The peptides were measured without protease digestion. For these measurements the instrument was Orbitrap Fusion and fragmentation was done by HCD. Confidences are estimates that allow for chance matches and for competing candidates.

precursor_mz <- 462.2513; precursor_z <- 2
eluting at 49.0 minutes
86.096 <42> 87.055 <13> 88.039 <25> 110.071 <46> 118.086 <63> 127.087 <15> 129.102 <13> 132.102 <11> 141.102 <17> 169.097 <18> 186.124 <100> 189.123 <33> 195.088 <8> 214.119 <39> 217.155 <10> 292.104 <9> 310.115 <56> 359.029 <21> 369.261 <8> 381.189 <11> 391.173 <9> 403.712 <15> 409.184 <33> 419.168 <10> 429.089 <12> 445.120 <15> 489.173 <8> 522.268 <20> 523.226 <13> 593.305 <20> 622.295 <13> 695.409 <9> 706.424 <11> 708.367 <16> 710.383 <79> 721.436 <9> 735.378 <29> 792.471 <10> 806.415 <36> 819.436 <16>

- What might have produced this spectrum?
    NVDGHVLAV - 0.99

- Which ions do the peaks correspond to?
  imm(L/I) 86.096
a_1 87.055
imm(D) 88.039
imm(H) 110.071
y_1 118.086
a_2 186.124
y_2 189.123
internal GH 195.088
b_2 214.119
internal DGH 310.115
b_8²⁺ 403.712
internal VDGH 409.184
b_5 523.226
b_6 622.295
y_7 710.383
b_7 735.378
b_8 806.415